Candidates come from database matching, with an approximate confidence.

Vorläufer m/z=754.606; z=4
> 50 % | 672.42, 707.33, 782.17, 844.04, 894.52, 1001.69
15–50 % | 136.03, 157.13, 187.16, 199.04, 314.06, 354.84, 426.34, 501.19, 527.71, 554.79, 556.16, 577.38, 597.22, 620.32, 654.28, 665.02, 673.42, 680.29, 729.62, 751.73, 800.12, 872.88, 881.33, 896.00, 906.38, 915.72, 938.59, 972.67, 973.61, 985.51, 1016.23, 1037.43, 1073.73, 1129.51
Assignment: ERSLSVPTDSGVTSVDYDEEQKTSETR
Confidence: 90%
Modified residues: none | Calculated monoisotopic mass: 3014.3952 Da | Source protein: NHS-like protein 2 (Nhsl2, B1AXH1)
Peak labels:
- Imm-Y, 136.03
- y1-H2O, 157.13
- b3++, 187.16
- b6-H2O, 654.28
- b6, 672.42
- b6 iso1, 673.42
- y21+++, 782.17
- y13++, 800.12
- y14++, 844.04
- y15++, 894.52
- y17++, 972.67
- b9, 985.51
- y18++, 1016.23
- y19++, 1073.73
- b11, 1129.51

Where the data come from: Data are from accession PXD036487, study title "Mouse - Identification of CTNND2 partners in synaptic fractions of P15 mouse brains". The material is from Mus musculus. Conditions of this sample: strain: Swiss; material: brain synaptic membrane fraction; time: postnatal day 15. The protease used was trypsin. MS/MS on Orbitrap Fusion, fragmentation by HCD. Expect fragment mass errors of up to 0.5 m/z.